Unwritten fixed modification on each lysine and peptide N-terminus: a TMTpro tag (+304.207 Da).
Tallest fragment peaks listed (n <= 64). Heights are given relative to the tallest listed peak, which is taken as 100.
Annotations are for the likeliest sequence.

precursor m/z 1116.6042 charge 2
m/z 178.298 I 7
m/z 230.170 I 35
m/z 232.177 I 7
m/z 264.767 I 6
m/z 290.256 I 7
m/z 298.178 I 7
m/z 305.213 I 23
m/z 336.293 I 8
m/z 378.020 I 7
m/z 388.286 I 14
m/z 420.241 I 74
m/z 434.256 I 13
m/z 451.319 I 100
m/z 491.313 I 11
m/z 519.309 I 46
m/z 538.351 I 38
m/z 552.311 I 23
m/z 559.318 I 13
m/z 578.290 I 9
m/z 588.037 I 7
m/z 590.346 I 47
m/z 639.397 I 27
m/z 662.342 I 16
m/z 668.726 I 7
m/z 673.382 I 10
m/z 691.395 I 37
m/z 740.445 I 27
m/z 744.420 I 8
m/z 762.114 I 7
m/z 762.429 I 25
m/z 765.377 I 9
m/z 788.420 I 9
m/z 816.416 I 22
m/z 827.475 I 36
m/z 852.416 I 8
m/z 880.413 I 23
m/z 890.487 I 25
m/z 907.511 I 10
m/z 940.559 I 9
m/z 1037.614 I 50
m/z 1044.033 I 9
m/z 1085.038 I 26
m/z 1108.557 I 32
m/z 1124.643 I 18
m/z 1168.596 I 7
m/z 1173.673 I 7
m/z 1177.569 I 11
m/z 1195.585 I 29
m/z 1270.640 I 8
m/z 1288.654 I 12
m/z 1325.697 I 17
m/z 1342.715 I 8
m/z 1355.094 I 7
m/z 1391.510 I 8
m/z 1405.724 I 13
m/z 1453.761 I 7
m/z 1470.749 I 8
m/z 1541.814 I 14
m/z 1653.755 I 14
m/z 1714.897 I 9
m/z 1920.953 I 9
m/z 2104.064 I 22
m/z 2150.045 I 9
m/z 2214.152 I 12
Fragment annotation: y1 +K at 451.319, y2 +S at 538.351, y3 +T at 639.397, y4 +T at 740.445, y5 +S at 827.475, y6 +L at 940.559, y7 +P at 1037.614, y8 +S at 1124.643, y9 +W[Dioxidation] at 1342.715, y11 +AQ at 1541.814, b1 +D at 420.241, b2 +V at 519.309, b3 +A at 590.346, b4 +T at 691.395, b5 +A at 762.429, b6 +Q at 890.487, b7 +W[Dioxidation] at 1108.557, b8 +S at 1195.585, b10 +PL at 1405.724, y9-NH3 at 1325.697, b4-H2O at 673.382, b5-H2O at 744.420, b8-H2O at 1177.569, a2 at 491.313, internal SPL at 298.178, intact tag at 305.213
Candidate: DVATAQW[Dioxidation]SPLSTTSK
Assignment confidence: 90%
Modified residues: dioxidation on W7; Theoretical neutral mass: 2231.1931 Da; Error: +0.3 ppm; Cleavages seen: 14 of 14; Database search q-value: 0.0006; Species: Mus musculus; Order not fixed by the main ion series: none

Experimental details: The sample material stems from Mus musculus. Experimental condition: strain: C57BL/6J; genotype: wild type; mixed in run: ages 6, 15, 24 and 30 months. The sample was digested using trypsin. Mass spectrometer used: Orbitrap Fusion Lumos.